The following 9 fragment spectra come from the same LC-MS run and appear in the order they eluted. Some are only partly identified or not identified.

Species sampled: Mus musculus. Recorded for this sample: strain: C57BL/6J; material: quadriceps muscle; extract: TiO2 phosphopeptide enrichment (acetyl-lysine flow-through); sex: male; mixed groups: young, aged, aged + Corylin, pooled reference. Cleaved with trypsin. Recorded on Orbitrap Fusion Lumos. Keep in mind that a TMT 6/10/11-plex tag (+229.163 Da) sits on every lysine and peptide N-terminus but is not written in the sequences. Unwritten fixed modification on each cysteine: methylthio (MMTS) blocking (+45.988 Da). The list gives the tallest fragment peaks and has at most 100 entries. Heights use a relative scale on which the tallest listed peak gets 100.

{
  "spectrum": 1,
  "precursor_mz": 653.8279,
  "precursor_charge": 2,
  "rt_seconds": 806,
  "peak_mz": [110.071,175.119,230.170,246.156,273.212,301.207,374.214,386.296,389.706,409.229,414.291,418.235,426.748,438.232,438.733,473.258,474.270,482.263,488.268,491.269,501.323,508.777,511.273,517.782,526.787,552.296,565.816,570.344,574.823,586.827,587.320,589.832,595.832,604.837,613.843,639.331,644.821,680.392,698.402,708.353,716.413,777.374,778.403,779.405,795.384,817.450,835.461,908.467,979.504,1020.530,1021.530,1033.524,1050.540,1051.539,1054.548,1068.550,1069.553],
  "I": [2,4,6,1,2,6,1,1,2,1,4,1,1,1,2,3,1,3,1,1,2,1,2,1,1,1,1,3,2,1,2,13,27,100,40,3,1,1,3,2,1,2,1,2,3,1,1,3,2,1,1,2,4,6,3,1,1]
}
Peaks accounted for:
y1 +R 175.12
y2 +A 246.16
y3 +Q 374.21
y4 +H 511.27
y5 +Q 639.33
b1 +A 301.21
b2 +L 414.29
b3 +S 501.32
y6-H3PO4 708.35
y7-H3PO4 795.38
y8-H3PO4 908.47
b4-H3PO4 570.34
b5-H3PO4 698.40
b6-H3PO4 835.46
b6-H3PO4²⁺ 418.24
b7-H3PO4²⁺ 482.26
b8-H3PO4²⁺ 517.78
a1 273.21
a2 386.30
precursor-H3PO4²⁺ 604.84
precursor-H2O²⁺ 644.82
imm H 110.07
whole tag 230.17
Leading candidate: ALSS[+79.9663]QHQAR, probability 98%
Formula: C48[13C]4H89N17[15N]O19P
Error: +1.4 ppm
Protein's organism: Mus musculus
Neutral mass: 1305.641 Da

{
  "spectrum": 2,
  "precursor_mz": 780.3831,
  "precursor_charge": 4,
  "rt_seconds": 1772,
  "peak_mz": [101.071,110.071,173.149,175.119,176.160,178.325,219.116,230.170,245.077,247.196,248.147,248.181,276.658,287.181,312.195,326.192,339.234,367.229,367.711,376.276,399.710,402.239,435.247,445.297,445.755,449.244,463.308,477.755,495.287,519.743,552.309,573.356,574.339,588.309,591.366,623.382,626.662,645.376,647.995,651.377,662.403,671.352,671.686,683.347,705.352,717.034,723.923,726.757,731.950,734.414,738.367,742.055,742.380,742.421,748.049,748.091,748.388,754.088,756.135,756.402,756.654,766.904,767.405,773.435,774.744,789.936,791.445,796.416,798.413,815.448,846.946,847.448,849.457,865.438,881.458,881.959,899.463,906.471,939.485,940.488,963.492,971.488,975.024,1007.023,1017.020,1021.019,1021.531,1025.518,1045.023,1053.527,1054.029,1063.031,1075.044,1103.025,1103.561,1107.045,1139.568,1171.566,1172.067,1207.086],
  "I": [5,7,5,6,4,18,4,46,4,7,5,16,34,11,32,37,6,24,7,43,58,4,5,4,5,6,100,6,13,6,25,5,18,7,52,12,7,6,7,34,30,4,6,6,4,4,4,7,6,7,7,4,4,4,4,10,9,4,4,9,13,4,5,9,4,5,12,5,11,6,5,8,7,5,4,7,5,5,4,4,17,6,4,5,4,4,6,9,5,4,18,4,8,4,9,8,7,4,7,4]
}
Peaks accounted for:
y1 +K 376.28
y2 +S 463.31
y3 +Q 591.37
y4 +A 662.40
y5 +E 791.45
y6 +D 906.47
y7 +G 963.49
b1 +H 367.23
b2 +Q 495.29
b2²⁺ 248.15
b3 +G 552.31
b3²⁺ 276.66
b4 +V 651.38
b4²⁺ 326.19
b16²⁺ 1107.05
b16³⁺ 738.37
y2-H2O 445.30
y3-H2O 573.36
y3-NH3 574.34
y3-H2O²⁺ 287.18
y4-NH3 645.38
y5-H2O 773.44
a1 339.23
a4 623.38
int. DE 245.08
imm Q 101.07
imm H 110.07
whole tag 230.17
Leading candidate: HQGVMVGMGQKDS[+79.9663]YVGDEAQSK, probability 65%; HQGVMVGMGQKDSY[+79.9663]VGDEAQSK, probability 25%
Positional isomers that this scan does not fully resolve.
Neutral mass: 3117.503 Da

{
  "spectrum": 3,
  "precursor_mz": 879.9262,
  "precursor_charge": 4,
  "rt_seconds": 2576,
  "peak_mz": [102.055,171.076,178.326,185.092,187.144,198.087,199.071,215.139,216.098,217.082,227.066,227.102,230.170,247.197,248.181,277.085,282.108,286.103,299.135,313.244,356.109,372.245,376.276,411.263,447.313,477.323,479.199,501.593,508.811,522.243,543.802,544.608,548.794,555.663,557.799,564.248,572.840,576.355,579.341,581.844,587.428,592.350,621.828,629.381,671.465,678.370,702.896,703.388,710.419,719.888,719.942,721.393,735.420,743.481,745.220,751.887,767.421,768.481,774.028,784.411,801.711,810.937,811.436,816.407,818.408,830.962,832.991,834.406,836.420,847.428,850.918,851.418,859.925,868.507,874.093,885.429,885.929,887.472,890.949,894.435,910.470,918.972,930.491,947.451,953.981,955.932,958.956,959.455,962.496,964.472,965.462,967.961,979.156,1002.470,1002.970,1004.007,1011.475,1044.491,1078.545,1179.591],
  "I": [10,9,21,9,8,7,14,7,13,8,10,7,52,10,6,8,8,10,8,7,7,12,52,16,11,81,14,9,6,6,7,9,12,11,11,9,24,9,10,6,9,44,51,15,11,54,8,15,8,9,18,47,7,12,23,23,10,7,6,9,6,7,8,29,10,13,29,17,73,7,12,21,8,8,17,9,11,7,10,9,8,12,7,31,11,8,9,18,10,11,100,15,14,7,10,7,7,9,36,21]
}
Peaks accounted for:
y1 +K 376.28
y2 +T 477.32
y3 +D 592.35
y4 +E 721.39
y5 +D 836.42
y6 +E 965.46
y7 +I 1078.55
y8 +T 1179.59
b1 +K 587.43
b6²⁺ 557.80
b7²⁺ +Q 621.83
b8²⁺ +L 678.37
b9²⁺ +M[+15.9949] 751.89
b10²⁺ +E 816.41
b11²⁺ +S 859.93
b13²⁺ +SE 967.96
b14²⁺ +S 1011.48
y4-H2O 703.39
y5-H2O 818.41
y6-H2O 947.45
b3-H3PO4 743.48
b3-H3PO4²⁺ 372.25
b6-H3PO4²⁺ 508.81
b6-H2O²⁺ 548.79
b7-H3PO4²⁺ 572.84
b8-H3PO4²⁺ 629.38
b9-H3PO4²⁺ 702.90
b10-H3PO4²⁺ 767.42
b11-H3PO4²⁺ 810.94
b11-H2O²⁺ 850.92
b11-NH3²⁺ 851.42
b12-H2O²⁺ 894.44
b13-H3PO4²⁺ 918.97
b13-H2O²⁺ 958.96
b13-NH3²⁺ 959.46
b14-H3PO4²⁺ 962.50
b14-H2O²⁺ 1002.47
b14-NH3²⁺ 1002.97
int. TI-CO 187.14
int. TN-H2O 198.09
int. ES-H2O 199.07
int. TI 215.14
int. TN 216.10
int. ES 217.08
int. M[+15.9949]E 277.09
imm E 102.06
whole tag 230.17
b11-H3PO4²⁺ iso1 811.44
Leading candidate: KSS[+79.9663]SSVQLM[+15.9949]ESSESTNTTIEDEDTK, probability 45%; KS[+79.9663]SSSVQLM[+15.9949]ESSESTNTTIEDEDTK, probability 40%; KSSSS[+79.9663]VQLM[+15.9949]ESSESTNTTIEDEDTK, probability 5%; KSSS[+79.9663]SVQLM[+15.9949]ESSESTNTTIEDEDTK, probability 5%
Positional isomers that this scan does not fully resolve.
Protein's organism: Mus musculus
Neutral mass: 3515.676 Da

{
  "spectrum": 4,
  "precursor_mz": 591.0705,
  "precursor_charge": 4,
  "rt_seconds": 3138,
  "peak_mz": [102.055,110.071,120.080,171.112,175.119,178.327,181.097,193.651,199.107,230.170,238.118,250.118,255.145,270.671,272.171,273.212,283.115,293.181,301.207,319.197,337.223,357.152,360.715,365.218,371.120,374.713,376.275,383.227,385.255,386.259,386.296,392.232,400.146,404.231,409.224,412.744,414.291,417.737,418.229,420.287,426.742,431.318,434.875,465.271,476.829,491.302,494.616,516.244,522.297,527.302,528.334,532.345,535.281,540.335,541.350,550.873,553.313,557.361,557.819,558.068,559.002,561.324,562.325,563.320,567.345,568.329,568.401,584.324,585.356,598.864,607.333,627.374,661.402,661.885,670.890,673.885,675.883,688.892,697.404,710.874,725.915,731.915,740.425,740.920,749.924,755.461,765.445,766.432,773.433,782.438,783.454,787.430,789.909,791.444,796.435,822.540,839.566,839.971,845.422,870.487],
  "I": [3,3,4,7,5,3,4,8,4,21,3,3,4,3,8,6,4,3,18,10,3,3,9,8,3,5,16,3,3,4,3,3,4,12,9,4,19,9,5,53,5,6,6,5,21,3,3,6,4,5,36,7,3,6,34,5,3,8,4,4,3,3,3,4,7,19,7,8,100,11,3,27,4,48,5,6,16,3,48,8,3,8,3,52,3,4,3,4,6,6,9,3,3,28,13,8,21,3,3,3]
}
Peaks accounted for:
y1 +R 175.12
y2 +P 272.17
y3 +L 385.26
y5 +PK 839.57
y5²⁺ 420.29
y6²⁺ +I 476.83
y7²⁺ +E 541.35
y8²⁺ +D 598.86
y9²⁺ +G 627.37
y10²⁺ +S[+79.9663] 710.87
y12²⁺ +SA 789.91
b1 +A 301.21
b2 +I 414.29
b3 +N 528.33
b4 +G 585.36
b6 +PT 783.45
b7 +S 870.49
y2-NH3 255.15
y5-NH3 822.54
y7-H2O²⁺ 532.35
y10-H3PO4²⁺ 661.89
y11-H3PO4²⁺ 697.40
y12-H3PO4²⁺ 740.92
y13-H3PO4²⁺ 791.44
y14-H3PO4²⁺ 839.97
b4-H2O 567.35
b4-NH3 568.33
b6-H2O 765.45
b6-NH3 766.43
a1 273.21
a2 386.30
a4 557.36
a6 755.46
int. PT-CO 171.11
int. PT-H2O 181.10
int. PT 199.11
int. IPK 568.40
imm E 102.06
whole tag 230.17
Leading candidate: AINGPTSAS[+79.9663]GDEIPKLPR, probability 98%
Formula: C94[13C]8H172N25[15N]2O34P
Error: +0.9 ppm
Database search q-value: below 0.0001
Protein's organism: Mus musculus
Neutral mass: 2360.253 Da

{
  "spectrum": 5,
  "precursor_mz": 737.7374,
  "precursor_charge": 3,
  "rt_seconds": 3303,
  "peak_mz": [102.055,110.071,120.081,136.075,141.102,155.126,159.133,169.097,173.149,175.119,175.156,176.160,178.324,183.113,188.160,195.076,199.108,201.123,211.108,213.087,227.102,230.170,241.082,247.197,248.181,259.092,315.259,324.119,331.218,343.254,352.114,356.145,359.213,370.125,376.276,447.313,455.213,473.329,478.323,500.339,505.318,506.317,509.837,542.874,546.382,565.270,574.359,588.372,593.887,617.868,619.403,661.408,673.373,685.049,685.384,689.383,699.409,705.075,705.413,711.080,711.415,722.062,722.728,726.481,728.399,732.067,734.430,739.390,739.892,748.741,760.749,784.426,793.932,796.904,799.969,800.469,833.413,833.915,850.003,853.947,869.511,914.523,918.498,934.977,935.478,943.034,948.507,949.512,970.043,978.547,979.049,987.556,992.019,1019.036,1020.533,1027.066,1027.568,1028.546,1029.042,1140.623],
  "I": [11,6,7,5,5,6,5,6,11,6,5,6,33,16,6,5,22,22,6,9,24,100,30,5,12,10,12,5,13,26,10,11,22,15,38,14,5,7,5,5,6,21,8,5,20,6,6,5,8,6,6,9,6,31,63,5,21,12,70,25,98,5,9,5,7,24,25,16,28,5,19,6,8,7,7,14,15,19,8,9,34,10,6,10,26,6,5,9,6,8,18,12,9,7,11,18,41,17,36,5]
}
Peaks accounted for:
y1 +K 376.28
y2 +A 447.31
y3 +V 546.38
y4 +D 661.41
y5²⁺ +K 509.84
y6²⁺ +E 574.36
y8²⁺ +SY[+79.9663] 739.39
y9²⁺ +D 796.90
y11²⁺ +YI 934.98
b1 +L 343.25
b2 +Y 506.32
b3 +I 619.40
b4 +D 734.43
b9²⁺ 833.41
a1 315.26
a2 478.32
precursor-H3PO4³⁺ 705.08
precursor-NH3³⁺ 732.07
imm E 102.06
imm Y 136.08
whole tag 230.17
b9²⁺ iso1 833.92
Leading candidate: LYIDSY[+79.9663]EKDVAK, probability 60%; LYIDS[+79.9663]YEKDVAK, probability 35%
Positional isomers that this scan does not fully resolve.
Protein's organism: Mus musculus
Neutral mass: 2210.190 Da

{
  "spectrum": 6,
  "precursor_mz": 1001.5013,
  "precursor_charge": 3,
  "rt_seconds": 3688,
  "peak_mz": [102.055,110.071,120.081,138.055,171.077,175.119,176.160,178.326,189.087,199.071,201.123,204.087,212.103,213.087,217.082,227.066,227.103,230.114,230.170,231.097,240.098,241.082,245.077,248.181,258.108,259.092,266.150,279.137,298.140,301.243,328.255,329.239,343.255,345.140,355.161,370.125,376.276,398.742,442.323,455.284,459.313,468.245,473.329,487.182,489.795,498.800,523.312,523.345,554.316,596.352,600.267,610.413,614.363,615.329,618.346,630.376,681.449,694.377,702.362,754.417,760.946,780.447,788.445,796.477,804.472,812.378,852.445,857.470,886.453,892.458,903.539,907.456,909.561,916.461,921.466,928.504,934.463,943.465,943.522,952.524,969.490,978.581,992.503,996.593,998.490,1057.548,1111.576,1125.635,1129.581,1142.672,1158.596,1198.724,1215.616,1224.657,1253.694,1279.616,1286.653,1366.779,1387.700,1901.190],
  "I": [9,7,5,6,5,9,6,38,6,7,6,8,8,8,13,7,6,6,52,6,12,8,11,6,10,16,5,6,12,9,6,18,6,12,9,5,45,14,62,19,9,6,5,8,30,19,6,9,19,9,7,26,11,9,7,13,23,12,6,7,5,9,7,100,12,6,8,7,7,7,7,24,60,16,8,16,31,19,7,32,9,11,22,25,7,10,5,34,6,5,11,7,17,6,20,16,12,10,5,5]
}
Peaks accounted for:
y1 +K 376.28
y2 +M[+15.9949] 523.31
y4 +GN 694.38
y6 +GT 852.45
b1 +V 329.24
b2 +I 442.32
b4 +PA 610.41
b5 +A 681.45
b6 +D 796.48
b7 +L 909.56
b8 +S 996.59
b9 +E 1125.64
b10 +Q 1253.69
b11 +I 1366.78
y2-CH4SO 459.31
y4-CH4SO 630.38
y6-CH4SO 788.45
y7-H3PO4 921.47
y8-H3PO4 992.50
y11-H3PO4 1279.62
b8-H2O 978.58
a1 301.24
int. TAG-H2O 212.10
int. TAG 230.11
int. AAD 258.11
int. SEQ 345.14
int. PAAD 355.16
int. PAADL 468.25
imm E 102.06
whole tag 230.17
Leading candidate: VIPAADLSEQISTAGTEAS[+79.9663]GTGNM[+15.9949]K, probability 95%
Formula: C117[13C]8H211N30[15N]2O48PS
Error: +3.3 ppm
Neutral mass: 3001.482 Da

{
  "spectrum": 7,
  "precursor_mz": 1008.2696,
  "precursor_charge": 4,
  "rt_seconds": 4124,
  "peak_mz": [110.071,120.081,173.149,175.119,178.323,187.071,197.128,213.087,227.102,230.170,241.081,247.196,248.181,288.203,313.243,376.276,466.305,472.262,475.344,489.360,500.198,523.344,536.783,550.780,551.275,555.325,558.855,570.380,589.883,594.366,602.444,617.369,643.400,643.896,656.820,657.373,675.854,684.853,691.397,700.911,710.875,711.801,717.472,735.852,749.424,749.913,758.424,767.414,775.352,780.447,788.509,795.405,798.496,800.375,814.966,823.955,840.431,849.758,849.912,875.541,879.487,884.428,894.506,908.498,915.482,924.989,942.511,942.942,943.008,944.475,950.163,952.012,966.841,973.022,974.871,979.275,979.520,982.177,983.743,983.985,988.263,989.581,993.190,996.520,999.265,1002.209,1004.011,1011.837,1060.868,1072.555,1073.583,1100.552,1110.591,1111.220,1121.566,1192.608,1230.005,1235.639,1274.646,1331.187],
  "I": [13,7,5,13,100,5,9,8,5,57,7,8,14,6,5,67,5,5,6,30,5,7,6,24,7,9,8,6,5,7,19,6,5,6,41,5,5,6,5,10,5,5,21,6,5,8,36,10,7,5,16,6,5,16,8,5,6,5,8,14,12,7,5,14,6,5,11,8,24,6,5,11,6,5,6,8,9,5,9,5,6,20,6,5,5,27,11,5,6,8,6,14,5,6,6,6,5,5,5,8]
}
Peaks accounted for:
y1 +K 376.28
y2 +L 489.36
y3 +L 602.44
y4 +D 717.47
y5 +A 788.51
y6 +S 875.54
y7 +N 989.58
b7 1100.55
b7²⁺ 550.78
b9²⁺ +PD 656.82
b11²⁺ +GT 735.85
b12²⁺ +E 800.38
b13²⁺ +V 849.91
b15²⁺ +AD 942.94
b16²⁺ +K 1121.57
b18²⁺ +AA 1192.61
b18³⁺ 795.41
b19³⁺ +Y 849.76
a7 1072.56
precursor-NH3⁴⁺ 1004.01
int. PDGTE 500.20
int. VADK 643.40
whole tag 230.17
Leading candidate: QREEQAEPDGTEVADKAAYLTS[+79.9663]LNSADLLK, probability 40%; QREEQAEPDGTEVADKAAY[+79.9663]LTSLNSADLLK, probability 40%; QREEQAEPDGTEVADKAAYLT[+79.9663]SLNSADLLK, probability 20%
Positional isomers that this scan does not fully resolve.
Protein's organism: Mus musculus
Neutral mass: 4029.049 Da

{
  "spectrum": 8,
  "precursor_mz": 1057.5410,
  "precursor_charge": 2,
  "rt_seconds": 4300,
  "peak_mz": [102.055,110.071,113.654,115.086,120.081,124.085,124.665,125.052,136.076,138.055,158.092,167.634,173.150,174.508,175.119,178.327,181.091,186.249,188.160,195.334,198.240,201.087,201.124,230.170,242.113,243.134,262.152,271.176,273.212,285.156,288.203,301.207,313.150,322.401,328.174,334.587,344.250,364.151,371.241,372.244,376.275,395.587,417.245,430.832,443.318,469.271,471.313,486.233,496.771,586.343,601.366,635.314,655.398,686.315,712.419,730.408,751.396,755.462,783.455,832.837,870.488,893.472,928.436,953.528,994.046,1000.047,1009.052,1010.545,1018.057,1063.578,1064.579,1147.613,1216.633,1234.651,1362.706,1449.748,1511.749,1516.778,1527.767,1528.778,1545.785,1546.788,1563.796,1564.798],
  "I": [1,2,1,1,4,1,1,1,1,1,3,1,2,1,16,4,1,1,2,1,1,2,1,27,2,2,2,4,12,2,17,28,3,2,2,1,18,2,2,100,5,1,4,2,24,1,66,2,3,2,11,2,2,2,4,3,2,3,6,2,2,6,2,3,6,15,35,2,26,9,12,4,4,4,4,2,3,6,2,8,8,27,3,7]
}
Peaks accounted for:
y1 +R 175.12
y2 +L 288.20
y3 +E 417.25
y5 +AL 601.37
y6 +E 730.41
y7 +Y 893.47
y9 +GI 1063.58
b1 +A 301.21
b2 +A 372.24
b3 +V 471.31
b5 +PS 655.40
b6 +G 712.42
b7 +A 783.46
b8 +S 870.49
y1-NH3 158.09
y2-NH3 271.18
y15-H3PO4 1545.79
b9-H3PO4 953.53
b10-H3PO4 1010.55
a1 273.21
a2 344.25
a3 443.32
a7 755.46
int. EA 201.09
int. PSG 242.11
int. LE 243.13
int. PSGA 313.15
int. YEA 364.15
imm E 102.06
imm Y 136.08
whole tag 230.17
Leading candidate: AAVPSGAST[+79.9663]GIYEALELR, probability 90%; AAVPSGAS[+79.9663]TGIYEALELR, probability 5%
Positional isomers that this scan does not fully resolve.
Formula: C87[13C]4H150N22[15N]O32P
Error: +0.7 ppm
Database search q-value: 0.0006
Neutral mass: 2113.067 Da

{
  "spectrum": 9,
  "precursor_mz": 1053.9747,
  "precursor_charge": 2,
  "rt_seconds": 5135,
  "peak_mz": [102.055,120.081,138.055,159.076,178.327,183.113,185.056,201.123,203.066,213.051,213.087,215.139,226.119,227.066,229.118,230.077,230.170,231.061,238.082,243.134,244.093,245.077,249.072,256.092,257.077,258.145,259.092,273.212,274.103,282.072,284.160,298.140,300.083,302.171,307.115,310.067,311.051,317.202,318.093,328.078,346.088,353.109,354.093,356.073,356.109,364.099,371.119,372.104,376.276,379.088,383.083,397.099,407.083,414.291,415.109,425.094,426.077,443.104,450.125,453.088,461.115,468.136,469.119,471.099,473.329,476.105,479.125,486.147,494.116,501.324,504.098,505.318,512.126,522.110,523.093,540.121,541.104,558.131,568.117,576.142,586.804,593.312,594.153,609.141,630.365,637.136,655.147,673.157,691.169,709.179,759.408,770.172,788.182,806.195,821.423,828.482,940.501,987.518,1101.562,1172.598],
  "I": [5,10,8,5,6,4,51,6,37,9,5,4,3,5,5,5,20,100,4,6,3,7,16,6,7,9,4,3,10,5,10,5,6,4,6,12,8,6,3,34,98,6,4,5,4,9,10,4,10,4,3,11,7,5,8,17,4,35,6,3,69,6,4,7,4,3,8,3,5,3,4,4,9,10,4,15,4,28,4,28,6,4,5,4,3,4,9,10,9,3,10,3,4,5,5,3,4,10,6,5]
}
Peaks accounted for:
b2 +AI 414.29
b3 +S 501.32
b4 +E 630.37
b5 +E 759.41
b7 +LD 987.52
b8 +N 1101.56
b9 +A 1172.60
y2-H3PO4 201.12
a1 273.21
a3 473.33
imm E 102.06
whole tag 230.17
Leading candidate: AISEELDNALNDIT[+79.9663]S[+79.9663]L, probability 90%
Formula: C80[13C]4H142N19[15N]O38P2
Error: -1.2 ppm
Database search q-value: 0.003
Protein's organism: Mus musculus
Neutral mass: 2105.935 Da